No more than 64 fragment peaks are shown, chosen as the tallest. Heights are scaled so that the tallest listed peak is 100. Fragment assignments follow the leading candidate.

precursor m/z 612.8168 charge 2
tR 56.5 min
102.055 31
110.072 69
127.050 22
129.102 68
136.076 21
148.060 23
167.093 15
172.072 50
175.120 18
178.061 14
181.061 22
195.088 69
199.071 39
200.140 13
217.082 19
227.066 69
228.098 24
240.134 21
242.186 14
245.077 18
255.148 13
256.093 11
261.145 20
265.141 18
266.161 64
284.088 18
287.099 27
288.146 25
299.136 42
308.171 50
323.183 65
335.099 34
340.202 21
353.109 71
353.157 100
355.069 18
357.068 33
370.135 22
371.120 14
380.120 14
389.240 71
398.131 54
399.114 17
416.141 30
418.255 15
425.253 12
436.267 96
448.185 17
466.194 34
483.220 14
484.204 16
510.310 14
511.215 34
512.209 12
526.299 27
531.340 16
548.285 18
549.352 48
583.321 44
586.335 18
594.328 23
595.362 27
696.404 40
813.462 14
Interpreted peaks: 148.060 is y1 +E; 261.145 is y2 +L; 389.240 is y3 +K; 526.299 is y4 +H; 583.321 is y5 +G; 696.404 is y6 +L; 245.077 is b2 +ED; 416.141 is b4 +GN; 227.066 is b2-H2O; 284.088 is b3-H2O; 398.131 is b4-H2O; 399.114 is b4-NH3; 511.215 is b5-H2O; 102.055 is a1; 217.082 is a2; 287.099 is DGN internal; 308.171 is LGH internal; 323.183 is GHK internal; 436.267 is LGHK internal; 110.072 is immonium H
Possible peptides:
1. EDGNILGHKLE 99%
PTMs: none; Monoisotopic mass: 1223.6146 Da; Mass error: +3.6 ppm; Cleavages seen: 8 of 10; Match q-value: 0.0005; Protein's organism: Aequorea victoria; Termini: one end was not made by the enzyme

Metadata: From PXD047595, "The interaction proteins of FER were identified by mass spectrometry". Sample from Arabidopsis thaliana. Bead-bound IP proteins denatured in GdmCl, filter-aided (10 kDa) trypsin digestion, C18 StageTip desalting; nano-LC C18 90 min gradient on Q Exactive Plus, top-20 DDA HCD. Sample details: genotype: FER-GFP transgenic; treatment: FER-GFP pull-down. Digestion protease: trypsin. Fragment spectra were generated by HCD and measured on Q Exactive Plus.